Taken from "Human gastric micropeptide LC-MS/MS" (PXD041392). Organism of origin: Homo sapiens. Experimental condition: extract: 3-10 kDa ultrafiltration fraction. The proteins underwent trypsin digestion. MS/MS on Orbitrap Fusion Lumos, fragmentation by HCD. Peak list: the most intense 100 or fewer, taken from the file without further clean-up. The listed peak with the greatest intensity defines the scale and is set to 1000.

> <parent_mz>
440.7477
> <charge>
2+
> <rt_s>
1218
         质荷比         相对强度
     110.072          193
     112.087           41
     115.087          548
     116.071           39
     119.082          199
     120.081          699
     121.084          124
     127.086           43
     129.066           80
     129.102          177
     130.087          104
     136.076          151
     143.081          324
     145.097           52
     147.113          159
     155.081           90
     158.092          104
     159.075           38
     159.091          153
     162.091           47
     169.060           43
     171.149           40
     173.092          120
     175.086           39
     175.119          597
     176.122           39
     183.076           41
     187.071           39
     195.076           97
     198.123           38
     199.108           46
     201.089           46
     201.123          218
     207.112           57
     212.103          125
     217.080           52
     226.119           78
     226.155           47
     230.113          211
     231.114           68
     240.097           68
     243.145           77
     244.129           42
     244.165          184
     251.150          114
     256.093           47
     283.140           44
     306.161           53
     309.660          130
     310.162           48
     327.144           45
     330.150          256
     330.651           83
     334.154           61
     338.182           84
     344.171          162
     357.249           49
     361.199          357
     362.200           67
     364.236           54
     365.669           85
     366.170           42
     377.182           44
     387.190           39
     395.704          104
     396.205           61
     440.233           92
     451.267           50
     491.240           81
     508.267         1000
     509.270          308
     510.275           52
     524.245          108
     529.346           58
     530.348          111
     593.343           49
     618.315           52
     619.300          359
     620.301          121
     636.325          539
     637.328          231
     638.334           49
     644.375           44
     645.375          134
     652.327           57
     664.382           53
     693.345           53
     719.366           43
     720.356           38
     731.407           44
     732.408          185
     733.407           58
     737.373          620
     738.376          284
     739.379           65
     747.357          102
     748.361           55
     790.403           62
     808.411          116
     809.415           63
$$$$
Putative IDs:
1. SLGEHLPK: fairly high
Molecular formula: C39H65N11O12
Monoisotopic mass: 879.4814 Da
Precursor mass error: -0.6 ppm
Backbone bonds with an ion: 5 of 7
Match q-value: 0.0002
Protein's organism: Homo sapiens
Order not shown by the fragments: S1-L2, G3-E4
Explained peaks: 110.07 = Imm-H, 129.10 = y1-H2O, 130.09 = y1-NH3, 147.11 = y1, 201.12 = b2, 226.16 = y2-H2O, 244.17 = y2, 357.25 = y3, 387.19 = b4, 524.25 = b5